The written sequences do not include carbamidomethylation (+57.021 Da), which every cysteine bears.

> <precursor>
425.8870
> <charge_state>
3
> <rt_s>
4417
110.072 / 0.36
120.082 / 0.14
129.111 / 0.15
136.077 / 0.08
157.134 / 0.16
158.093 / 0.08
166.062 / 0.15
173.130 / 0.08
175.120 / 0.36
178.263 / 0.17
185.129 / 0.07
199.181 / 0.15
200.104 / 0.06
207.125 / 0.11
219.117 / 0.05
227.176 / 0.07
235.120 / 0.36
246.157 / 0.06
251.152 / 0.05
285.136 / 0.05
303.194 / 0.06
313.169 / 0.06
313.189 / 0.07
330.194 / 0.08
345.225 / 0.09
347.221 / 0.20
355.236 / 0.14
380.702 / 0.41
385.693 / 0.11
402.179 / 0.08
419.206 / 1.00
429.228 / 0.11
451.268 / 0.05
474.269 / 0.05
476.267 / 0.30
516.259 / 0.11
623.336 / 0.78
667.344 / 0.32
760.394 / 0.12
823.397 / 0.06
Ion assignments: 419.206 b3; 623.336 y5; 380.702 y6(2+); 110.072 H immonium; 175.120 y1; 235.120 int. PH; 476.267 y4; 120.082 F immonium; 760.394 y6; 516.259 b4; 429.228 y7(2+); 207.125 int. PH-CO; 345.225 y3; 158.093 y1-NH3; 402.179 b3-NH3; 285.136 int. HF
Shortlist: {"RFDPHFMAVR": "secure"}
Mods: none | Formula: C58H86N18O13S | Theoretical neutral mass: 1274.6342 Da | Matched intensity: 64% | Protein's organism: Rhizobium etli | Observed mass: 1274.639 Da | Stretches of unproven order: R1-D3, A8-V9

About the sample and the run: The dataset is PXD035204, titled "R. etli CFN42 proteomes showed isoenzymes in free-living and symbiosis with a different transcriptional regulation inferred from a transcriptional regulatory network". The sample analysed here came from Rhizobium etli CFN 42. Conditions of this sample: strain: CFN42; material: bacteroids from root nodules; setting: symbiosis with Phaseolus vulgaris; time: 18 days post-inoculation. Digestion of the proteins employed trypsin. The instrument in this experiment was LTQ; ions were fragmented by HCD.